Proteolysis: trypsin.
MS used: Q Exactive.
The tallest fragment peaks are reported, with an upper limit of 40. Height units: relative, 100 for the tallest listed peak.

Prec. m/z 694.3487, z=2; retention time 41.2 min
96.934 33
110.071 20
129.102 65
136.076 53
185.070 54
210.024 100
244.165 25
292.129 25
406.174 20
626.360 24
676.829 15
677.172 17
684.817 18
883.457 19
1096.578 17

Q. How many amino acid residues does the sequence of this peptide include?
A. It contains 11 residues.

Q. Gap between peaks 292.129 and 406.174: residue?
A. The residue mass of asparagine (N) is 114.043, which matches the gap of 114.045.

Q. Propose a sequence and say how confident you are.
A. YQNVEQPERPK
How sure: very high, 99%

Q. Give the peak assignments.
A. y(1)-18 = 129.102 | Y immonium = 136.076 | y(2) = 244.165 | b(2) = 292.129 | b(3) = 406.174 | y(5) = 626.360 | y(7) = 883.457 | y(9) = 1096.578

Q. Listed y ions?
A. y2, y5, y7 and y9.

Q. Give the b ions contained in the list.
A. b2 and b3.